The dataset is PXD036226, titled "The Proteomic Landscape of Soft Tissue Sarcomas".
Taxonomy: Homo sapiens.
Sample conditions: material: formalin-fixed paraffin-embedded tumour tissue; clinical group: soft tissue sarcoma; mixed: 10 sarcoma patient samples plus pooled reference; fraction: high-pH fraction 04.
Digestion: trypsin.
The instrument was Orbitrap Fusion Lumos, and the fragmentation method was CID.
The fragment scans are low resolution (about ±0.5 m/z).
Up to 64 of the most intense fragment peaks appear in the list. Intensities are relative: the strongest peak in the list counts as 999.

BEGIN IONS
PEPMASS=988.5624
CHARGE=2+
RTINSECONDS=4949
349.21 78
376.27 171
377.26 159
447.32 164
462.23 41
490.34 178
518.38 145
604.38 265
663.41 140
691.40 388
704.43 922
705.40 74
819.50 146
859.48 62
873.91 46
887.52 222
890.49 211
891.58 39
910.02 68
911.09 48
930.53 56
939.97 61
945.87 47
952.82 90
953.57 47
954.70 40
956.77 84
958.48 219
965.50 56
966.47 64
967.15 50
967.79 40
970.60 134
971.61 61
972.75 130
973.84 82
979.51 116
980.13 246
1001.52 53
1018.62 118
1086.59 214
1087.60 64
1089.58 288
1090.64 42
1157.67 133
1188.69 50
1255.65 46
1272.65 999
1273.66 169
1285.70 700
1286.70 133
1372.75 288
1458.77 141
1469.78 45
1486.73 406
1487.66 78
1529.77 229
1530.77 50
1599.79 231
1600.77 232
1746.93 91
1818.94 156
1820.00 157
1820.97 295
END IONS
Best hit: [TMT6plex]-FINSPVAQADWAAK[TMT6plex]
How sure: 99%
Modified residues: a TMT 6/10/11-plex tag on the N-terminus and a TMT 6/10/11-plex tag on K14
Monoisotopic mass: 1975.0933 Da
Precursor mass error: +8.6 ppm
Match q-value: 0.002
Source protein: Myosin-11 (MYH11, P35749)
Location: 20-33
Cleavage: one end was not made by the enzyme
Residues whose order the peaks leave open: none
Peak identities:
m/z 376.27: y1+
m/z 447.32: y2+
m/z 518.38: y3+
m/z 704.43: y4+
m/z 819.50: y5+
m/z 890.49: y6+
m/z 1018.62: y7+
m/z 1089.58: y8+
m/z 1188.69: y9+
m/z 1285.70: y10+
m/z 1372.75: y11+
m/z 1486.73: y12+
m/z 1599.79: y13+
m/z 377.26: b1+
m/z 490.34: b2+
m/z 604.38: b3+
m/z 691.40: b4+
m/z 887.52: b6+
m/z 958.48: b7+
m/z 1086.59: b8+
m/z 1157.67: b9+
m/z 1272.65: b10+
m/z 1458.77: b11+
m/z 1529.77: b12+
m/z 1001.52: y7-NH3+
m/z 1469.78: y12-NH3+
m/z 1255.65: b10-NH3+
m/z 349.21: a1+
m/z 462.23: a2+
m/z 663.41: a4+
m/z 859.48: a6+
m/z 930.53: a7+
m/z 979.51: p-H2O++
m/z 705.40: y4+ iso1
m/z 891.58: y6+ iso1
m/z 1087.60: b8+ iso1
m/z 1090.64: y8+ iso1
m/z 1273.66: b10+ iso1
m/z 1286.70: y10+ iso1
m/z 1487.66: y12+ iso1
m/z 1530.77: b12+ iso1